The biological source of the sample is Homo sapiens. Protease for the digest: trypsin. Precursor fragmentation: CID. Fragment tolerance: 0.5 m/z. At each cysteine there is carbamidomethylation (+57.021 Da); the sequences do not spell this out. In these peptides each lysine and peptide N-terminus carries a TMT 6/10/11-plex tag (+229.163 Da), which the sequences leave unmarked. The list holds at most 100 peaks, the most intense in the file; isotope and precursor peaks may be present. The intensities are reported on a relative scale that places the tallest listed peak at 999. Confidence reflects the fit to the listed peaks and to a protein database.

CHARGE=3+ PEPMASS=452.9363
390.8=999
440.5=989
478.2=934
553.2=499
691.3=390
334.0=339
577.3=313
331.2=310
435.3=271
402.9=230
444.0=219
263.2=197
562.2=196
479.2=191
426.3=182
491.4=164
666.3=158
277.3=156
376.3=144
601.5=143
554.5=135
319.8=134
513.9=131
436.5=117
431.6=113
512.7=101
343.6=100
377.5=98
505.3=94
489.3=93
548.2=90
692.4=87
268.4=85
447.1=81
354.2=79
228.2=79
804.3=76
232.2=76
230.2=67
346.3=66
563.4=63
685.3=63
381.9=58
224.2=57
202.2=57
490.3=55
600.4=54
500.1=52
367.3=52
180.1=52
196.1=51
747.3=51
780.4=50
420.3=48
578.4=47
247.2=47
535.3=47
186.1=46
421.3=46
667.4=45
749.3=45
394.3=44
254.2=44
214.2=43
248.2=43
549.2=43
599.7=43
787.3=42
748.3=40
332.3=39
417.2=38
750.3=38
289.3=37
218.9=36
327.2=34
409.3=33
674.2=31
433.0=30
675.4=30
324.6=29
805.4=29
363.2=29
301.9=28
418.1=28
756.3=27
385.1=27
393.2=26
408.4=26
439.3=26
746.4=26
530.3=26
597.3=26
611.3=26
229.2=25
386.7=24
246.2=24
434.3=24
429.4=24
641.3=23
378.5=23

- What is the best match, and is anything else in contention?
  1) HSVINVFVGR, almost certain, 99%

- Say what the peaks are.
  277.3	b3^2+
331.2	y3
334.0	b4^2+
390.8	b5^2+
402.9	y7^2+
440.5	b6^2+
447.1	p-18^3+
478.2	y4
479.2	y4 iso1
513.9	b7^2+
553.2	b3
554.5	b8-18^2+
577.3	y5
578.4	y5 iso1
666.3	b4
667.4	b4 iso1
691.3	y6
692.4	y6 iso1
780.4	b5
804.3	y7
805.4	y7 iso1

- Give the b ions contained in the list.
  b3, b4, b5, b6 and b7.